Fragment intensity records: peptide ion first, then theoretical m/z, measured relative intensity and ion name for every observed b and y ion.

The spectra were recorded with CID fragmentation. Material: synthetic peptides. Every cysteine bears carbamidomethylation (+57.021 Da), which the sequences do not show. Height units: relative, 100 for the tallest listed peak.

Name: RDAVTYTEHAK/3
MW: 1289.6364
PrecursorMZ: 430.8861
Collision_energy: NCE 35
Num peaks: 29
136.571 23 b2(2+)
147.113 7 y1
178.108 2 y3(2+)
218.150 7 y2
221.624 2 b4(2+)
242.629 2 y4(2+)
272.135 20 b2
293.153 23 y5(2+)
343.172 39 b3
353.680 5 b6(2+)
355.209 14 y3
374.685 56 y6(2+)
404.203 18 b7(2+)
425.209 47 y7(2+)
442.241 81 b4
468.725 3 b8(2+)
474.743 4 y8(2+)
484.251 36 y4
510.261 3 y9(2+)
537.254 19 b9(2+)
543.289 72 b5
567.775 5 y10(2+)
572.773 22 b10(2+)
585.299 100 y5
706.352 18 b6
748.362 42 y6
807.400 2 b7
849.410 9 y7
936.442 3 b8

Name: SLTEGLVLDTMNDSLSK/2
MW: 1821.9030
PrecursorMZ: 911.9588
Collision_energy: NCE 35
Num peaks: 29
347.229 2 y3
431.214 1 b4
434.261 4 y4
505.727 1 y9(2+)
549.288 5 y5
601.319 10 b6
611.803 2 y11(2+)
663.331 17 y6
668.345 33 y12(2+)
700.388 20 b7
761.377 5 y14(2+)
794.371 17 y7
811.901 17 y15(2+)
813.472 27 b8
895.419 22 y8
928.499 6 b9
1010.446 71 y9
1029.546 9 b10
1123.530 100 y10
1160.587 5 b11
1222.598 49 y11
1274.630 3 b12
1335.682 6 y12
1389.657 5 b13
1392.704 11 y13
1476.689 2 b14
1521.746 2 y14
1589.773 4 b15
1676.805 3 b16

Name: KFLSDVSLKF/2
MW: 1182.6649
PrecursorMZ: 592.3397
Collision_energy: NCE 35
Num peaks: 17
276.171 6 b2
294.181 17 y2
389.255 6 b3
407.265 5 y3
445.753 1 b8(2+)
476.287 3 b4
494.297 10 y4
509.800 14 b9(2+)
528.292 1 y9(2+)
690.382 14 b6
708.393 5 y6
777.414 14 b7
795.425 17 y7
890.498 100 b8
908.509 32 y8
1018.593 12 b9
1055.577 50 y9

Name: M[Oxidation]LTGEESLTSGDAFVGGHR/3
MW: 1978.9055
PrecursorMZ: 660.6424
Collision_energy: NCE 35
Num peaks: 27
261.127 15 b2
263.148 2 y5(2+)
362.174 5 b3
369.199 2 y3
372.201 3 y7(2+)
426.221 9 y4
458.225 2 y9(2+)
501.741 3 y10(2+)
525.289 6 y5
548.238 2 b5
552.265 4 y11(2+)
608.807 4 y12(2+)
652.323 11 y13(2+)
672.358 4 y6
677.281 2 b6
716.844 15 y14(2+)
743.395 3 y7
781.366 6 y15(2+)
809.876 54 y16(2+)
858.422 1 y8
860.400 100 y17(2+)
877.397 2 b8
903.404 1 b18(2+)
915.443 2 y9
916.942 3 y18(2+)
1002.475 2 y10
1103.523 1 y11